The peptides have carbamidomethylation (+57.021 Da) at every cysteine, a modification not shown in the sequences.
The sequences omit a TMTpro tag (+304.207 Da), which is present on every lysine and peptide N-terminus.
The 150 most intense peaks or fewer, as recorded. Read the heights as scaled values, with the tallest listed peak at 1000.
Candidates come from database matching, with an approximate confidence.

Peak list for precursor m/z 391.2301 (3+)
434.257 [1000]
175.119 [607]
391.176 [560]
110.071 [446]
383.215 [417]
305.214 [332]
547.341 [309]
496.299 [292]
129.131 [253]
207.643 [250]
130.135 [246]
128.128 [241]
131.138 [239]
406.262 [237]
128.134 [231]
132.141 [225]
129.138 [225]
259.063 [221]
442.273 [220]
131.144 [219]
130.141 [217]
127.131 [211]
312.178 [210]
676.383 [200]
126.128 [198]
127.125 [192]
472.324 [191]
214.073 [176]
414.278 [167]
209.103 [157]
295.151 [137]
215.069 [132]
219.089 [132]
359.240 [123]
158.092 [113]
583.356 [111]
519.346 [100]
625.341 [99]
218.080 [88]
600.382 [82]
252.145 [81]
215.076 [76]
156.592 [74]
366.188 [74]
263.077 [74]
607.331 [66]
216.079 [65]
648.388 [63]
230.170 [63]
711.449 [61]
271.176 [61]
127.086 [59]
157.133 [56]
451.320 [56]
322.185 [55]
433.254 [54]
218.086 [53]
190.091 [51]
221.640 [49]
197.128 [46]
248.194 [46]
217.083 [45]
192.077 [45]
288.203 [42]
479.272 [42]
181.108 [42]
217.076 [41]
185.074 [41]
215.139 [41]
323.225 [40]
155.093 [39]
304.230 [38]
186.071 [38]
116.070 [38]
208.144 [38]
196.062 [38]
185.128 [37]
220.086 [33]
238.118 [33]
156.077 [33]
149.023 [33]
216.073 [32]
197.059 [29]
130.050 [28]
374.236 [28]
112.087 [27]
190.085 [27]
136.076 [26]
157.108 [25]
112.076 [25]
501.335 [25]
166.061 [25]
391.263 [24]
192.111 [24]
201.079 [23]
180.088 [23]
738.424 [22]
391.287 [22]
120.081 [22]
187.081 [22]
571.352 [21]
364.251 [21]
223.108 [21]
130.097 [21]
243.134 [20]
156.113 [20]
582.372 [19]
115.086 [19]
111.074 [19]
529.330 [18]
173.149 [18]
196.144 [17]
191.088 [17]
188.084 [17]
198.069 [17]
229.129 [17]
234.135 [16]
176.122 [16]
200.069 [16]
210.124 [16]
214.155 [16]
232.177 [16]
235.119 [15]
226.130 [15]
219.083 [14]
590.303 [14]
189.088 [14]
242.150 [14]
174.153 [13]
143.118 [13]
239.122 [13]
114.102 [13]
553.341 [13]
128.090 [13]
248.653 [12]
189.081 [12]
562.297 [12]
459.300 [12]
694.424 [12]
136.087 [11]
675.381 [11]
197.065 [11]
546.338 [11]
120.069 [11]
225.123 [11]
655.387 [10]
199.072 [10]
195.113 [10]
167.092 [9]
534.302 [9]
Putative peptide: ELELAHR (prob. 99%)
Calculated monoisotopic mass: 1170.6682 Da
Matched intensity: 62%
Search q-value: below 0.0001
Taxon: Mus musculus
Observed mass: 1170.668 Da
Annotated peaks: 110.071 -> immonium H, 111.074 -> immonium H isotope, 112.087 -> immonium R-NH3, 126.128 -> reporter, 127.125 -> reporter, 127.131 -> reporter, 128.128 -> reporter, 128.134 -> reporter, 129.131 -> reporter, 129.138 -> reporter, 130.135 -> reporter, 130.141 -> reporter, 131.138 -> reporter, 131.144 -> reporter, 132.141 -> reporter, 156.592 -> y2(2+), 157.108 -> y1-H2O, 157.133 -> internal LA-CO, 158.092 -> y1-NH3, 175.119 -> y1, 176.122 -> y1 isotope, 181.108 -> internal AH-CO, 185.128 -> internal LA, 192.111 -> y3(2+), 209.103 -> internal AH, 215.139 -> internal LE-CO, 225.123 -> internal LE-H2O, 243.134 -> internal LE, 248.653 -> y4(2+), 295.151 -> y2-NH3, 305.214 -> whole tag, 312.178 -> y2, 322.185 -> internal LAH, 366.188 -> y3-NH3, 383.215 -> y3, 406.262 -> a1, 434.257 -> b1, 479.272 -> y4-NH3, 496.299 -> y4, 519.346 -> a2, 529.330 -> b2-H2O, 547.341 -> b2, 607.331 -> y5-H2O, 625.341 -> y5, 648.388 -> a3, 676.383 -> b3, 738.424 -> y6

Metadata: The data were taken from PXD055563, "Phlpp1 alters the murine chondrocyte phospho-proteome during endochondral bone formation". In terms of species, the sample is from Mus musculus. Conditions of this sample: material: chondrocytes; extract: total protein (unenriched); fraction: 06. The proteins underwent trypsin digestion. Acquisition instrument: Orbitrap Fusion Lumos.